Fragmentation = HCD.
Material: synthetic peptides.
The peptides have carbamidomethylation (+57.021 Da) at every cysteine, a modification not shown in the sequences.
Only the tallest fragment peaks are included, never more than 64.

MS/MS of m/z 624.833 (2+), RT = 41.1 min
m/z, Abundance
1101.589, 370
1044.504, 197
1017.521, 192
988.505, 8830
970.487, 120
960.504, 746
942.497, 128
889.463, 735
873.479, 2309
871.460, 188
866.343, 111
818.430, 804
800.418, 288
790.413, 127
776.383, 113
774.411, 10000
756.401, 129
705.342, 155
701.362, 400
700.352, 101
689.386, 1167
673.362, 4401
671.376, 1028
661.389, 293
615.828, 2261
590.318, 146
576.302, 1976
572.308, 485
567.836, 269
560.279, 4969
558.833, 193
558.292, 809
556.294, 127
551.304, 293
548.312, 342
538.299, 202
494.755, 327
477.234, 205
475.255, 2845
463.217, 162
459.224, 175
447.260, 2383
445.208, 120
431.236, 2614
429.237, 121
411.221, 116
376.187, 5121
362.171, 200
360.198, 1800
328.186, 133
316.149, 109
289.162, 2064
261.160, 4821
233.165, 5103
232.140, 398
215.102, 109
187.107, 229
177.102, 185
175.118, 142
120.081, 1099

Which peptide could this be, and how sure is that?
FLDVTLEAAGGR
Estimated confidence: firm, 99%

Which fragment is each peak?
[(774.411, "y8"), (988.505, "y10"), (376.187, "b3"), (233.165, "a2"), (560.279, "y6"), (261.160, "b2"), (673.362, "y7"), (475.255, "b4"), (431.236, "y5"), (447.260, "a4"), (873.479, "y9"), (615.828, "precursor-H2O^2"), (289.162, "y3"), (576.302, "b5"), (360.198, "y4"), (689.386, "b6"), (120.081, "imm. F"), (671.376, "b6-H2O"), (558.292, "b5-H2O"), (818.430, "b7"), (960.504, "b9"), (889.463, "b8"), (232.140, "y2"), (1101.589, "y11"), (494.755, "y10^2"), (551.304, "y11^2"), (661.389, "a6"), (800.418, "b7-H2O"), (187.107, "int DV-CO"), (1017.521, "b10"), (871.460, "b8-H2O"), (175.118, "y1"), (328.186, "int LDV"), (756.401, "y8-H2O"), (942.497, "b9-H2O"), (429.237, "int LDVT"), (970.487, "y10-H2O"), (316.149, "int DVT"), (215.102, "int DV")]

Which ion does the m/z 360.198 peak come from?
That peak, m/z 360.198, is y4: the last 4 residues (AGGR), charge 1+.

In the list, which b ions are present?
b2, b3, b4, b5, b6, b7, b8, b9 and b10.

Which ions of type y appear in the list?
y1, y2, y3, y4, y5, y6, y7, y8, y9, y10 and y11.